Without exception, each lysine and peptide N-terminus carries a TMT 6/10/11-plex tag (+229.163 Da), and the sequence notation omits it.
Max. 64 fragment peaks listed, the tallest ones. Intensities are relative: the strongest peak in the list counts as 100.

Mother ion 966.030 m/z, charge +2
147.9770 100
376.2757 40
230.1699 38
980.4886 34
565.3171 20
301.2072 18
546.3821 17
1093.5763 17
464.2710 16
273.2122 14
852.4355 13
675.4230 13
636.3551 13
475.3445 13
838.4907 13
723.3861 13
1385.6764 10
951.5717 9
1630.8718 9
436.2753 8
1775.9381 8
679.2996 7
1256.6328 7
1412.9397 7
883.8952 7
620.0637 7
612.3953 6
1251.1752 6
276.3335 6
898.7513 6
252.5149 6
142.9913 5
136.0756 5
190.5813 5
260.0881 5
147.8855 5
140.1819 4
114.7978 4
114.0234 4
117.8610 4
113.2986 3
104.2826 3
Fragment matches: 136.08 [imm. Y], 230.17 [intact tag], 273.21 [a1], 301.21 [b1], 376.28 [y1], 436.28 [a2], 464.27 [b2], 475.34 [y2], 546.38 [y3], 565.32 [b3], 636.36 [b4], 675.42 [y4], 723.39 [b5], 838.49 [y5], 852.44 [b6], 951.57 [y6], 980.49 [b7], 1093.58 [b8], 1256.63 [b9], 1385.68 [b10]
Candidate: AYTASEQIYEAVK
Estimated confidence: high
Modifications: only the fixed ones | Calculated monoisotopic mass: 1930.0453 Da | Cleavages seen: 12 of 12 | Protein: MICOS complex subunit (APOOL, A0A8C0NN20) | Residues: 206-218 | Species: Canis lupus | Order not shown by the fragments: none

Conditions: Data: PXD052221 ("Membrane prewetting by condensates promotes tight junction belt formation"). Species: Canis lupus familiaris. Conditions of this sample: strain: MDCK-II. Cleavage enzyme: trypsin. Mass spectrometer used: Orbitrap Fusion Lumos.